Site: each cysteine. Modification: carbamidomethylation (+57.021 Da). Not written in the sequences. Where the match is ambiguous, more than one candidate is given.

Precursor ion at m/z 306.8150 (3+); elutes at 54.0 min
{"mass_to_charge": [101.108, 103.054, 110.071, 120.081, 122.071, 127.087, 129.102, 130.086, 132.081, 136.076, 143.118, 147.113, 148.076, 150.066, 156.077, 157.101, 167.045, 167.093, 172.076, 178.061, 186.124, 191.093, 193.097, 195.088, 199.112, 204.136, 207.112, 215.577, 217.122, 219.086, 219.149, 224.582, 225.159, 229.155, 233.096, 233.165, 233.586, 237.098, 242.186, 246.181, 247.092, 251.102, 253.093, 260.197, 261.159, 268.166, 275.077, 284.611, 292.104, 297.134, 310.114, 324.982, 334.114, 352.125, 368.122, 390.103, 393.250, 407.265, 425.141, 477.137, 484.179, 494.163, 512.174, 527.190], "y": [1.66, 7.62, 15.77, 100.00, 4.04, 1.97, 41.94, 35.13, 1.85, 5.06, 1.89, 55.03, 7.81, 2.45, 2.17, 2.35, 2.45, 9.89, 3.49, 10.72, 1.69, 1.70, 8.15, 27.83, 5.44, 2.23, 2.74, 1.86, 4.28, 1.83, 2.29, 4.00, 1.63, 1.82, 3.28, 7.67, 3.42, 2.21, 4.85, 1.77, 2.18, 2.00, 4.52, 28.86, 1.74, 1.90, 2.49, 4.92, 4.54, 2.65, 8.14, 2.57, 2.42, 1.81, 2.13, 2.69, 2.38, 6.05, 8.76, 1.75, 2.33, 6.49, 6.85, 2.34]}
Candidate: GHDDSFLK
Posterior probability: 99%
Formula: C40H59N11O14
Monoisotopic mass: 917.4243 Da
Mass error: -1.2 ppm
Share of listed intensity explained: 74%
Bond coverage: 6 of 7
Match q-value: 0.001
Observed mass: 917.423 Da
Order taken from the database: G1-H2
Peak identities:
y1	147.113
y2	260.197
y3	407.265
y3 2+	204.136
b2	195.088
b3	310.114
b4	425.141
b5	512.174
y1-H2O	129.102
y1-NH3	130.086
y2-H2O	242.186
b3-H2O	292.104
b5-H2O	494.163
a2	167.093
a5	484.179
int. FL-CO	233.165
int. HD	253.093
int. FL	261.159
int. HDD	368.122
imm. K	101.108
imm. H	110.071
imm. F	120.081

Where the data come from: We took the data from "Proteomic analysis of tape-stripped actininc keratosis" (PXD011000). Organism(s): Homo sapiens. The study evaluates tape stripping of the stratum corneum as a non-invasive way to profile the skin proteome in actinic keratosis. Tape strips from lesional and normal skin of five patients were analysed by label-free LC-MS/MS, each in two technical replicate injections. Sample details: material: skin stratum corneum (tape strip); clinical group: actinic keratosis lesion. Digestion enzyme: trypsin. Peptides were fragmented with HCD and the spectra were recorded on Q Exactive.